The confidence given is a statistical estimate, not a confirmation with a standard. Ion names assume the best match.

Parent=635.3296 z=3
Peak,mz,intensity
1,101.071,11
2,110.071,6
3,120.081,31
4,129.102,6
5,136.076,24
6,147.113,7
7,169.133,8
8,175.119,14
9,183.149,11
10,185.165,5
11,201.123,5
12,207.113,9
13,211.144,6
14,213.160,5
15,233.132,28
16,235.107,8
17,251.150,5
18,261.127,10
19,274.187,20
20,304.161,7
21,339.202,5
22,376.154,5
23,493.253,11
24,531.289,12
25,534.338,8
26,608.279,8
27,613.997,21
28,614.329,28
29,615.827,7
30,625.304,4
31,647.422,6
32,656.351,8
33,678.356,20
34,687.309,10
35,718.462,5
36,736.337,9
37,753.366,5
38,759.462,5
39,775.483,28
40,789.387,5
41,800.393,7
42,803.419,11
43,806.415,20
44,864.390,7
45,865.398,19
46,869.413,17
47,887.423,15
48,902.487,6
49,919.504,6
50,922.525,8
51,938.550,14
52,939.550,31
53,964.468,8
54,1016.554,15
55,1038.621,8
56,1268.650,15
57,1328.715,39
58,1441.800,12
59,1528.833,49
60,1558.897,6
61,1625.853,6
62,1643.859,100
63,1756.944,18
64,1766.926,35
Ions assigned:
mz,ion
175.12,y1
274.19,y2
531.29,y5
678.36,y6
806.42,y7
919.50,y8
1016.55,y9
251.15,b2
687.31,b6
800.39,b7
887.42,b8
789.39,y7-17
869.41,b8-18
339.20,internal PLQ
101.07,imm Q
110.07,imm H
120.08,imm F
136.08,imm Y
Possible sequences: {"LHSGEYLSPLQFAADVR at M+1": "fairly high, 90%"}
PTMs: none
Theoretical neutral mass: 1901.9636 Da
Measured neutral mass: 1902.967 Da (M+1 peak)

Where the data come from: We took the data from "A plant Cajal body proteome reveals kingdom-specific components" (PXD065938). Material from Nicotiana benthamiana was analysed. Experimental condition: material: leaf nuclear fractions and isolated Cajal bodies; extract: fluorescence-activated sorted nuclei and particles, crosslink reversed; method: label-free, Orbitrap Exploris 480, top20 HCD; pooled peak list. enzyme=trypsin. Processing: isotope clusters collapsed and converted to charge 1; other peaks left as measured.